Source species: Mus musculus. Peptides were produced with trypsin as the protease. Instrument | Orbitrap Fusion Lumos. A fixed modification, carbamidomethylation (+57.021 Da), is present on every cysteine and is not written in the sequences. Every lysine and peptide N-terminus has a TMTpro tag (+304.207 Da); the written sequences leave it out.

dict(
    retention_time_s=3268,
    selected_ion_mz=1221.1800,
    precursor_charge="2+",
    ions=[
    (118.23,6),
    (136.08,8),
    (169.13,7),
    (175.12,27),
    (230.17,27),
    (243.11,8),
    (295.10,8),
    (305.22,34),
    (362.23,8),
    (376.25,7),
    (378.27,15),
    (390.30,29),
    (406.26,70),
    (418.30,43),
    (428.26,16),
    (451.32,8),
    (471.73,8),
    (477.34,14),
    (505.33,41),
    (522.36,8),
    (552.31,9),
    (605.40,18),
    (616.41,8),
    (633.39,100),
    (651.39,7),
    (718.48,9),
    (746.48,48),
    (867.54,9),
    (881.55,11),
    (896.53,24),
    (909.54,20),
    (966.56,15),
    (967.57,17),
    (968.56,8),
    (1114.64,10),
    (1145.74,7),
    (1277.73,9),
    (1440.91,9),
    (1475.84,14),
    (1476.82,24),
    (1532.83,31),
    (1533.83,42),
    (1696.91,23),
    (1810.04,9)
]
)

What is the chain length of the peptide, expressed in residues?
The peptide has 19 residues.

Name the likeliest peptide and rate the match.
TVQLYGPTYFAPVINQVAR
Conf.: 99%
Could also be: none

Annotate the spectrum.
b3 (633.39); b1 (406.26); b4 (746.48); y14 isotope (1533.83); b2 (505.33); cleaved tag (305.22); y14 (1532.83); y1 (175.12); y8 (896.53); b5 (909.54); a3 (605.40); y9 (967.57); b6 (966.56); a1 (378.27); a2 (477.34); a5 (881.55); y10 (1114.64); a4 (718.48); int. NQ (243.11); imm Y (136.08); int. PVINQV (651.39)

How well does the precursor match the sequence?
The error is +0.6 ppm, given a calculated m/z of 1221.1792.

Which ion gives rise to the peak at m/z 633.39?
It is b3 at m/z 633.39: the first 3 residues (TVQ), charge 1+.

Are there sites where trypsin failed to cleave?
Missed cleavages: none.

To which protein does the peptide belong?
Copine-9 (Cpne9, Q1RLL3), residues 396 to 414.